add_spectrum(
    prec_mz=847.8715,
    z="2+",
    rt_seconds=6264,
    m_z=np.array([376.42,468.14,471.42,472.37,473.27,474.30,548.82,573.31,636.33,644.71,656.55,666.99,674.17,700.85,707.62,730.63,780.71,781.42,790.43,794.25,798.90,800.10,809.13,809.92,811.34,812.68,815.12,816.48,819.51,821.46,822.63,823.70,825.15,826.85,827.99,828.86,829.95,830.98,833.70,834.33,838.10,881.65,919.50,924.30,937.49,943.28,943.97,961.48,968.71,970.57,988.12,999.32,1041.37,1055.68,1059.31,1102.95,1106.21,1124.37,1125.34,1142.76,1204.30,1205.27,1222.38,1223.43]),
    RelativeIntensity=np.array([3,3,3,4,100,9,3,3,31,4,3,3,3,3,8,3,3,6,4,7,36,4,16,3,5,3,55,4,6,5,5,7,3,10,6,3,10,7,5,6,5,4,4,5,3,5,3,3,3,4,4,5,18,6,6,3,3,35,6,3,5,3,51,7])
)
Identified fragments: 473.27 is y2 +PK[TMT6plex], 636.33 is y3 +Y, 1059.31 is b10, 1222.38 is b11 +Y, 961.48 is b10-H3PO4, 1041.37 is b10-H2O, 1124.37 is b11-H3PO4, 1204.30 is b11-H2O, 798.90 is precursor-H3PO4(2+), 474.30 is y2 iso1, 1125.34 is b11-H3PO4 iso1, 1205.27 is b11-H2O iso1, 1223.43 is b11 iso1
Sequence: [Acetyl]-S[Phospho]DLDSSSSSAYPK[TMT6plex] (almost certain, 99%)
Chemical formula: C65[13C]4H109N15[15N]O31P
Calculated mass: 1693.7287 Da
Precursor mass error: -0.1 ppm
Share of listed intensity explained: 52%
Bond coverage: 2 of 12
Species: Mus musculus
Measured neutral mass: 1693.728 Da

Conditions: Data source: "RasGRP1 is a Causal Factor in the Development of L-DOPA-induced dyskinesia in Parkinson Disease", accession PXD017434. Material from Mus musculus was analysed. Sample conditions: material: striatum; treatment: L-DOPA; extract: phosphopeptide enrichment (Fe-NTA). The protein sample was treated with trypsin for digestion. Peptides were fragmented with CID and the spectra were recorded on Orbitrap Fusion. Fragment tolerance: 0.5 m/z.